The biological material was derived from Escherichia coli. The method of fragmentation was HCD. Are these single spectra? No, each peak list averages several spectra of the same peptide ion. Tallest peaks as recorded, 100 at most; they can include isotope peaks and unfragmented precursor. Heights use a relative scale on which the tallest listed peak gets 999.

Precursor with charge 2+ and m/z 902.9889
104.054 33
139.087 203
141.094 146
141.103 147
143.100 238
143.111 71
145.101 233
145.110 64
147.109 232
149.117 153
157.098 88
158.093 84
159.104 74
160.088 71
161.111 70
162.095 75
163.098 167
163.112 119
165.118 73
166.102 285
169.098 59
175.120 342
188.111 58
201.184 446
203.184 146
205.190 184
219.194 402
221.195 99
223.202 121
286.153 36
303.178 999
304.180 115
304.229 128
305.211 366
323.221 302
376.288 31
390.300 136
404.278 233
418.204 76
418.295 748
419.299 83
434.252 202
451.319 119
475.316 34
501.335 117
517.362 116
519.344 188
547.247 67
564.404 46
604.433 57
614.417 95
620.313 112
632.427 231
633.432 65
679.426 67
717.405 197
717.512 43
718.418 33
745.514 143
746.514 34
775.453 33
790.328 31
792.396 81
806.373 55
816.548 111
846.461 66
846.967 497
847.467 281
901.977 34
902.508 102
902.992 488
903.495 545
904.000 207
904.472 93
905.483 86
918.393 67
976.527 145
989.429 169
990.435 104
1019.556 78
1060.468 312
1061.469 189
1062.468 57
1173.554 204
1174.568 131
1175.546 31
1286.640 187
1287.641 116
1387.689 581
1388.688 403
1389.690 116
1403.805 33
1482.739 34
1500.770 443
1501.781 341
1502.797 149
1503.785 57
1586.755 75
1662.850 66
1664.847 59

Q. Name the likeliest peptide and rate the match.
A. [iTRAQ8plex]-ITLIAAQNEEDGAR
Est. probability: 0.99

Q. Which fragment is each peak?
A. y_1-NH3 at 158.093; y_1 at 175.120; y_3-NH3 at 286.153; y_3 at 303.178; y_3 iso1 at 304.180; tag ion at 305.211; a_1 at 390.300; y_4 at 418.204; b_1 at 418.295; b_1 iso1 at 419.299; b_2-H2O at 501.335; b_2 at 519.344; y_5 at 547.247; a_3 at 604.433; b_3-H2O at 614.417; b_3 at 632.427; b_3 iso1 at 633.432; a_4 at 717.512; b_4 at 745.514; b_4 iso1 at 746.514; y_7 at 790.328; b_5 at 816.548; precursor²⁺ at 902.992; precursor²⁺ iso1 at 903.495; precursor²⁺ iso2 at 904.000; y_8 at 918.393; y_9 at 989.429; y_9 iso1 at 990.435; y_10 at 1060.468; y_10 iso1 at 1061.469; y_10 iso2 at 1062.468; y_11 at 1173.554; y_11 iso1 at 1174.568; y_12 at 1286.640; y_12 iso1 at 1287.641; y_13 at 1387.689; y_13 iso1 at 1388.688; y_13 iso2 at 1389.690

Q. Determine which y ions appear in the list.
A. y1, y3, y4, y5, y7, y8, y9, y10, y11, y12 and y13.

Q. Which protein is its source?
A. 3-deoxy-D-manno-octulosonic acid transferase (waaA, P0AC75), residues 177 to 190.